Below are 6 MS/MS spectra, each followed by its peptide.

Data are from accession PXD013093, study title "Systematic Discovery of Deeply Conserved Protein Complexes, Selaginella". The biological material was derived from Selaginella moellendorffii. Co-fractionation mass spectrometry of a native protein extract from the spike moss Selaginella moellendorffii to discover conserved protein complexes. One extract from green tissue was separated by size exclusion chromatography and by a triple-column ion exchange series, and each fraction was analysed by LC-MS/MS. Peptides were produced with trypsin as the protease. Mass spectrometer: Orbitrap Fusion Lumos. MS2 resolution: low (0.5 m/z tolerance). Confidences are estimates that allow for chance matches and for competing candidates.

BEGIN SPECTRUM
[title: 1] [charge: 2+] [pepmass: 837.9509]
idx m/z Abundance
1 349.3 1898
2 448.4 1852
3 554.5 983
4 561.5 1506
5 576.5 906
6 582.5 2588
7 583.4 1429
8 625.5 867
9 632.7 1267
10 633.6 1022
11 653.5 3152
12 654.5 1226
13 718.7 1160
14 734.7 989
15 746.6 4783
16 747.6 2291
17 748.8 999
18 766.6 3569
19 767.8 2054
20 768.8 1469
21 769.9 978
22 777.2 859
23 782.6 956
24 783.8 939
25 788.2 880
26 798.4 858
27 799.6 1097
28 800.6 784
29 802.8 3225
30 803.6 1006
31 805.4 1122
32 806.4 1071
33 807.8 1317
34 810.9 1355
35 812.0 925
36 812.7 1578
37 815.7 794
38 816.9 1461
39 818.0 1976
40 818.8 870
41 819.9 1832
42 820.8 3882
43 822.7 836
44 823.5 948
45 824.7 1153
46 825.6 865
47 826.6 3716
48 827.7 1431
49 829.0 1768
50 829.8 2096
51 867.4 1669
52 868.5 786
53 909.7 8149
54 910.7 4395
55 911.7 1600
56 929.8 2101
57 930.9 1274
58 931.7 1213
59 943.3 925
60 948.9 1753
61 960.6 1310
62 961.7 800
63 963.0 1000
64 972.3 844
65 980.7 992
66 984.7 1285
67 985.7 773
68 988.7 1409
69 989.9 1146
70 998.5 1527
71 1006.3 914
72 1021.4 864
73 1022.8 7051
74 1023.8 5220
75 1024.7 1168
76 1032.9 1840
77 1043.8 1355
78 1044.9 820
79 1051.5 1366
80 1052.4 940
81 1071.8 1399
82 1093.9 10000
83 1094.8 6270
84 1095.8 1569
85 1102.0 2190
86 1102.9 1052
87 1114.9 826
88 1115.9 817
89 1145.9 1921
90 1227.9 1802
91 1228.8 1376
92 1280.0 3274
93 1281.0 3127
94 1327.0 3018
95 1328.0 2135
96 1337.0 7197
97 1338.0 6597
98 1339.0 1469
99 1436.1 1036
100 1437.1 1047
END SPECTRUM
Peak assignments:
m/z 349.3: y3 +SSR
m/z 448.4: y4 +V
m/z 561.5: y5 +L
m/z 632.7: y6 +A
m/z 746.6: y7 +N
m/z 909.7: y8 +Y
m/z 1022.8: y9 +L
m/z 1093.9: y10 +A
m/z 1280.0: y11 +W
m/z 1337.0: y12 +G
m/z 1436.1: y13 +V
m/z 718.7: y13^2
m/z 802.8: y15^2 +PA
m/z 582.5: b6
m/z 653.5: b7 +A
m/z 766.6: b8 +L
m/z 929.8: b9 +Y
m/z 1043.8: b10 +N
m/z 1227.9: b12 +AL
m/z 1327.0: b13 +V
m/z 554.5: a6
m/z 625.5: a7
m/z 654.5: b7 isotope
m/z 747.6: y7 isotope
m/z 767.8: b8 isotope
m/z 910.7: y8 isotope
m/z 930.9: b9 isotope
m/z 1023.8: y9 isotope
m/z 1044.9: b10 isotope
m/z 1094.8: y10 isotope
m/z 1228.8: b12 isotope
m/z 1281.0: y11 isotope
m/z 1328.0: b13 isotope
m/z 1338.0: y12 isotope
m/z 1437.1: y13 isotope
Peptide: APAVGWALYNALVSSR
Confidence: very high
Alternatives: -
Order taken from the database: P2-A3, S14-R16

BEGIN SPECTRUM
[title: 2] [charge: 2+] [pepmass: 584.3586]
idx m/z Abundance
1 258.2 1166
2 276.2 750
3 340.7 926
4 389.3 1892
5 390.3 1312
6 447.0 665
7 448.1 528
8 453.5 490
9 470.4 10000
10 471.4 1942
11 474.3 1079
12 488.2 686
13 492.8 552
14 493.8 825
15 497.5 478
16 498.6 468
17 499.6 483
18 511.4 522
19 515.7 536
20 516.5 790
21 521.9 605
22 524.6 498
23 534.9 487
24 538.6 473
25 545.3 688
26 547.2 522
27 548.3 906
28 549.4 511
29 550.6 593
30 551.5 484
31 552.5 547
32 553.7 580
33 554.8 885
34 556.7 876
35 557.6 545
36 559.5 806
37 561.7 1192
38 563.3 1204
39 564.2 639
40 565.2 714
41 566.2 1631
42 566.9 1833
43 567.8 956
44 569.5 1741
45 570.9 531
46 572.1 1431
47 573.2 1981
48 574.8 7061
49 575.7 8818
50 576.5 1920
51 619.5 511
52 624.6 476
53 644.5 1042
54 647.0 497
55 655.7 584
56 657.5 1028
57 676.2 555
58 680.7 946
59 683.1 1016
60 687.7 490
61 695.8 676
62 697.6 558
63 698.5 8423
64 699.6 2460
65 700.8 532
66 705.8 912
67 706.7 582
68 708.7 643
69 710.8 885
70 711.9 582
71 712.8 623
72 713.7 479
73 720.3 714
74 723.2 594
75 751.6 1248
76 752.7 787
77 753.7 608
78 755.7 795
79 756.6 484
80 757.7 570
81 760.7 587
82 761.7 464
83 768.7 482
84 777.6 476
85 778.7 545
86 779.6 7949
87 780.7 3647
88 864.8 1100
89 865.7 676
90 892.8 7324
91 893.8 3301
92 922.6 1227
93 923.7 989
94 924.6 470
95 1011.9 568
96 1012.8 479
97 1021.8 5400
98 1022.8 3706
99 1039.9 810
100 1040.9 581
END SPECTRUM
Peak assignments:
m/z 276.2: y2 +EK
m/z 389.3: y3 +L
m/z 698.5: y6 +LPV
m/z 470.4: b4
m/z 779.6: b7 +LPV
m/z 892.8: b8 +L
m/z 1021.8: b9 +E
m/z 751.6: a7
m/z 575.7: precursor-H2O^2
m/z 699.6: y6 isotope
m/z 780.7: b7 isotope
m/z 893.8: b8 isotope
m/z 1022.8: b9 isotope
Peptide: RVVDLPVLEK
Confidence: very high
Alternatives: -
Order taken from the database: R1-D4, L5-V7

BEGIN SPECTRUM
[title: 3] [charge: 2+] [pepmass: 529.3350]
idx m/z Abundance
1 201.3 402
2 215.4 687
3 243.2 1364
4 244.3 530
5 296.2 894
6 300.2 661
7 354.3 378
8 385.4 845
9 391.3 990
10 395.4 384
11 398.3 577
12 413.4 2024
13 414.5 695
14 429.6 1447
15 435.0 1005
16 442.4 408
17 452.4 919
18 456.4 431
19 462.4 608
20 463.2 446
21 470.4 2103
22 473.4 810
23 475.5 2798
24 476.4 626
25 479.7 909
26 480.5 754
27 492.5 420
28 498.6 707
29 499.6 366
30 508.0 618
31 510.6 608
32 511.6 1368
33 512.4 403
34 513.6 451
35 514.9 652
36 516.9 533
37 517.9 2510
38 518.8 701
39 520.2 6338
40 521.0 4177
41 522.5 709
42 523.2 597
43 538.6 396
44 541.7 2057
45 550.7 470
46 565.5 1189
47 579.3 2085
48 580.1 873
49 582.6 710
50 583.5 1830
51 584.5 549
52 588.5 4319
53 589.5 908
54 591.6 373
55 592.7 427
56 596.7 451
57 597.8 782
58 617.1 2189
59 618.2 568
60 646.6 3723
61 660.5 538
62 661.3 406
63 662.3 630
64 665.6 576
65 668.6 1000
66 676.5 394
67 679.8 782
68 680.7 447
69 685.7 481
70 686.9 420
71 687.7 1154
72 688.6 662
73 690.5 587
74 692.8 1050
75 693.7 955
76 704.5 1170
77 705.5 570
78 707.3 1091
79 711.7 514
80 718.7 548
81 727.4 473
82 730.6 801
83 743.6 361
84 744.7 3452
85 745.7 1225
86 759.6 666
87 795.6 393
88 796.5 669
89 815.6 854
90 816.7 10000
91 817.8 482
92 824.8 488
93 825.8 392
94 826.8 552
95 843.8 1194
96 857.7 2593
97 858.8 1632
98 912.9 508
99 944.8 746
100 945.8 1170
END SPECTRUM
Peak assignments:
m/z 475.5: y5
m/z 588.5: y6 +L
m/z 687.7: y7 +V
m/z 744.7: y8 +G
m/z 857.7: y9 +L
m/z 429.6: y9^2
m/z 944.8: y10 +S
m/z 201.3: b2 +LS
m/z 470.4: b5 +LGV
m/z 583.5: b6 +L
m/z 711.7: b8 +GA
m/z 824.8: b9 +I
m/z 452.4: b5-H2O
m/z 565.5: b6-H2O
m/z 520.2: precursor-H2O^2
m/z 476.4: y5 isotope
m/z 584.5: b6 isotope
m/z 589.5: y6 isotope
m/z 688.6: y7 isotope
m/z 745.7: y8 isotope
m/z 858.8: y9 isotope
Peptide: LSLGVLGAISK
Confidence: very high
Alternatives: -
Order taken from the database: G7-A8, S10-K11

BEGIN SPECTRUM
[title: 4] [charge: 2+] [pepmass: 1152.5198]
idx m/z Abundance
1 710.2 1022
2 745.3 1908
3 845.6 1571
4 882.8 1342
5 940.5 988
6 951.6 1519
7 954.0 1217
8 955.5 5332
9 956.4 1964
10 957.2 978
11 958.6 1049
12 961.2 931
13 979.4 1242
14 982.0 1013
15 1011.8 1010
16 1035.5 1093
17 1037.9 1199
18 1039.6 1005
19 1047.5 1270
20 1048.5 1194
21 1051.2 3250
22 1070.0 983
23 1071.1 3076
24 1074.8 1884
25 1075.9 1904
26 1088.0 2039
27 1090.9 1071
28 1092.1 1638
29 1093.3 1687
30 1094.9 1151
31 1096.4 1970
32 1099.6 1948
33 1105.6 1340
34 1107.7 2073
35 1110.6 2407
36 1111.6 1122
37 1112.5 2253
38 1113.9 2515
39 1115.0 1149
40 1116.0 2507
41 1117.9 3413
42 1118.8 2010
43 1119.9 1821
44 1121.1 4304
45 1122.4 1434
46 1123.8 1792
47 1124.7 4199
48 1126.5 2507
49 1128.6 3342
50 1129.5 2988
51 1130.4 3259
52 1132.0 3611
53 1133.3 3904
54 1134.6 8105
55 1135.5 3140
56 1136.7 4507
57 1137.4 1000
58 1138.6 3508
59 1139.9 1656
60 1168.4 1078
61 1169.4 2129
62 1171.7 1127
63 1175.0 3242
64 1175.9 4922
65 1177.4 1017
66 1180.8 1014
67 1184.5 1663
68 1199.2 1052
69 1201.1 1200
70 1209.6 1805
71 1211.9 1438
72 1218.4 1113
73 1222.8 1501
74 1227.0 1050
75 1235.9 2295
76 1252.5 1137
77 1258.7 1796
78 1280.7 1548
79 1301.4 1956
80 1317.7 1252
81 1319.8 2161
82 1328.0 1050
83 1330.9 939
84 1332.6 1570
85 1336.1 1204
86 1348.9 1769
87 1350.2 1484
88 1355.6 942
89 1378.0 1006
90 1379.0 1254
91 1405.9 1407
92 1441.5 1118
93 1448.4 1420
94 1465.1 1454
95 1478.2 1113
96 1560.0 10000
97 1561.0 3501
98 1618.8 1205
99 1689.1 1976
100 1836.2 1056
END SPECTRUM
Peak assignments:
m/z 1560.0: y14
m/z 954.0: y17^2 +AM(ox)E
m/z 745.3: b8
m/z 1130.4: b13
m/z 1112.5: b13-H2O
m/z 1561.0: y14 isotope
Peptide: GVVAAAM(ox)EPGGSSYESMNEFVR
Confidence: high
Alternatives: -
Order taken from the database: G1-A5, A6-E8, P9-S13, Y14-R22

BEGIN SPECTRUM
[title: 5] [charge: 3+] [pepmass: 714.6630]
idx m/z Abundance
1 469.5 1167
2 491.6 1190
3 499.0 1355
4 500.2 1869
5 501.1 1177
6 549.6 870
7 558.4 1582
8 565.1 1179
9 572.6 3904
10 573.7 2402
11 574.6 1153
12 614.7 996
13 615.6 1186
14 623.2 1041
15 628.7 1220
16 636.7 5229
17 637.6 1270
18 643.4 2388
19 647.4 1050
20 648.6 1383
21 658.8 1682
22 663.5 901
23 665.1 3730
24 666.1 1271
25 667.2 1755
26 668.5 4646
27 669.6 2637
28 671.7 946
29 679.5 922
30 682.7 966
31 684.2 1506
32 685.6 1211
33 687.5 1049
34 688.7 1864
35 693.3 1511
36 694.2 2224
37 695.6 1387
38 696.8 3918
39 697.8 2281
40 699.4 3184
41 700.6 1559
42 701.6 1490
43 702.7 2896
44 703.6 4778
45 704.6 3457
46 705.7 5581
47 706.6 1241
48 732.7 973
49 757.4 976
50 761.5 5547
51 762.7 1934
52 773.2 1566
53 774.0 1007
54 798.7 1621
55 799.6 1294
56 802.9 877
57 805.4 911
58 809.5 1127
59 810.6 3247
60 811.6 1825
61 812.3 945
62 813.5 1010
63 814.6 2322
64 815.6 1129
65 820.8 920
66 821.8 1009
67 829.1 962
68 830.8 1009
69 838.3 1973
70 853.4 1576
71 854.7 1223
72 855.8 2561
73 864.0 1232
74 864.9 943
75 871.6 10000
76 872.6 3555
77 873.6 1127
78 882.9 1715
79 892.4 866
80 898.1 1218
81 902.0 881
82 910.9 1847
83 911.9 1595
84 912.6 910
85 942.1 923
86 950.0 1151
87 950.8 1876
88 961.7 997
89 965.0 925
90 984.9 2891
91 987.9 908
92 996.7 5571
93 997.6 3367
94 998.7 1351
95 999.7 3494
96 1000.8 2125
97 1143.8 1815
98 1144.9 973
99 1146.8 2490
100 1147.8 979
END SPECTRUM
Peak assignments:
m/z 469.5: y3 +FFR
m/z 699.4: y5 +TE
m/z 814.6: y6 +D
m/z 871.6: y7 +G
m/z 999.7: y8 +Q
m/z 1146.8: y9 +F
m/z 667.2: y10^2 +W
m/z 647.4: b5
m/z 810.6: b6 +Y
m/z 996.7: b7 +W
m/z 1143.8: b8 +F
m/z 572.6: b8^2
m/z 636.7: b9^2 +Q
m/z 665.1: b10^2 +G
m/z 773.2: b12^2 +DT
m/z 984.9: b15^2 +EFF
m/z 811.6: b6 isotope
m/z 815.6: y6 isotope
m/z 872.6: y7 isotope
m/z 997.6: b7 isotope
m/z 1000.8: y8 isotope
m/z 1144.9: b8 isotope
m/z 1147.8: y9 isotope
Peptide: DRLDFYWFQGDTEFFR
Confidence: very high
Alternatives: -
Order taken from the database: D1-F5

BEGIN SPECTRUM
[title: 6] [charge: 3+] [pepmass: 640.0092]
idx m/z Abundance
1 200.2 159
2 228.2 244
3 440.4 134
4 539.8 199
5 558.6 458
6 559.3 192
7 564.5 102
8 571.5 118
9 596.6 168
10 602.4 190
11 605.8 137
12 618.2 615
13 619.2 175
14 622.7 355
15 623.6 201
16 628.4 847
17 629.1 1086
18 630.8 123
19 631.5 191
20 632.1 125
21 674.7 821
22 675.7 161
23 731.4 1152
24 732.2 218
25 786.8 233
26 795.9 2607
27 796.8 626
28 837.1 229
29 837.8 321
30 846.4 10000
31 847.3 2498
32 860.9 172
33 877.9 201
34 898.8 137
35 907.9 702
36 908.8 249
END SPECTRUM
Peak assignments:
m/z 618.2: y10^2
m/z 674.7: y11^2 +L
m/z 731.4: y12^2 +I
m/z 795.9: y13^2 +E
m/z 846.4: y14^2 +T
m/z 228.2: b2 +NL
m/z 837.1: y14-H2O^2
Peptide: NLTEILPEEEKAEFKK
Confidence: high
Alternatives: -
Organism: Selaginella moellendorffii; Order taken from the database: N1-L2, P7-K16